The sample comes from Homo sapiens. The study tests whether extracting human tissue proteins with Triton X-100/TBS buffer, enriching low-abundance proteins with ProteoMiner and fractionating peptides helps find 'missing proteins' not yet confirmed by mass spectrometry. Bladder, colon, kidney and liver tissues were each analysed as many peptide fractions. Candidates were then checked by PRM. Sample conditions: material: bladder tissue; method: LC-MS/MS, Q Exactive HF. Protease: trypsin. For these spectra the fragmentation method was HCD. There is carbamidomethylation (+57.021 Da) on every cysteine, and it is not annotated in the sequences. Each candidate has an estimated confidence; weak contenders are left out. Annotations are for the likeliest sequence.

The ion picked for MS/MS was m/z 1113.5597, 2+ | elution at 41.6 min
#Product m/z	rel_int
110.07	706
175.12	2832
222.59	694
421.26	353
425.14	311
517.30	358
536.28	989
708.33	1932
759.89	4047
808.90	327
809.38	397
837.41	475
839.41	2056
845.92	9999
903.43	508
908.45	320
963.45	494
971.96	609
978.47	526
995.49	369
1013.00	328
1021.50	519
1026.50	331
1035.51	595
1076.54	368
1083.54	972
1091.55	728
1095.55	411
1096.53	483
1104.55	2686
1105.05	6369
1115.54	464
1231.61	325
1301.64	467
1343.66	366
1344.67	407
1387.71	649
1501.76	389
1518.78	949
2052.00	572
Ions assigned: 175.12 y1 +R, 839.41 y7, 1518.78 y13, 759.89 y13^2, 845.92 y15^2 +GD, 903.43 y16^2 +D, 971.96 y17^2 +H, 1021.50 y18^2 +V, 421.26 b4, 536.28 b5 +D, 708.33 b7 +GD, 809.38 b8 +T, 908.45 b9 +V, 995.49 b10 +S, 1231.61 b12 +VH, 1387.71 b13 +R, 2052.00 b19, 1026.50 b19^2, 978.47 y8-NH3, 1115.54 y9-NH3, 1301.64 y11-NH3, 1501.76 y13-NH3, 808.90 y14-NH3^2, 837.41 y15-NH3^2, 963.45 y17-NH3^2, 1076.54 b11-H2O, 1104.55 precursor-H2O^2, 1105.05 precursor-NH3^2, 425.14 internal HDGD, 110.07 immonium H
Putative peptide: ALVHDGDTVSVHRPGFYAER (confident, 99%)
Modifications: none | Monoisotopic mass: 2225.0978 Da | Explained intensity: 89% | Bonds covered: 11 of 19 | Protein's organism: Homo sapiens